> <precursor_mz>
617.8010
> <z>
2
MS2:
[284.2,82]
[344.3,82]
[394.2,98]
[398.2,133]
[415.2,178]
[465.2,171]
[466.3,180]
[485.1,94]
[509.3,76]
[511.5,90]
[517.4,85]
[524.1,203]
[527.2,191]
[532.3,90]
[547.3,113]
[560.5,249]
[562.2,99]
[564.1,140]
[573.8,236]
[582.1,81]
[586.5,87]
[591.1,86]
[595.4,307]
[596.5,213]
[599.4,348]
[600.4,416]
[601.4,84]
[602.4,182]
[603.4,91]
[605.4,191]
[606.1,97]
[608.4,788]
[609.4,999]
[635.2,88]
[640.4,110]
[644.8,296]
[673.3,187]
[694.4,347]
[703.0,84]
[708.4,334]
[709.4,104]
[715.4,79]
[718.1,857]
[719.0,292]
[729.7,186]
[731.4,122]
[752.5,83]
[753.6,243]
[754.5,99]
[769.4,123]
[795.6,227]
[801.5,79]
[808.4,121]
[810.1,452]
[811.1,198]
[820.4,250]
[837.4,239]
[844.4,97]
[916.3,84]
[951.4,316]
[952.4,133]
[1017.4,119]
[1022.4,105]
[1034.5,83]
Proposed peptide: DPANELEFTAK, high
Mods: none; Calculated monoisotopic mass: 1233.5877 Da; Cleavages seen: 8 of 10; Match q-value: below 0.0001; Observed mass: 1233.587 Da; Residues whose order the peaks leave open: F8-T9, A10-K11
Fragment annotation:
y4+ 466.3
y5+ 595.4
y6+ 708.4
y7+ 837.4
y8+ 951.4
y9+ 1022.4
y10++ 560.5
b3+ 284.2
b4+ 398.2
b5+ 527.2
b6+ 640.4
b7+ 769.4
b9+ 1017.4
y7-NH3+ 820.4
b5-H2O+ 509.3
precursor-H2O++ 608.4
y6+ isotope 709.4
y8+ isotope 952.4

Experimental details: The sample under study is from Magallana gigas. Recorded for this sample: material: gill mitochondria; extract: phosphoprotein-enriched mitochondrial proteins. Peptides were produced with trypsin as the protease. Fragments were measured at unit resolution, so match them within 0.5 m/z.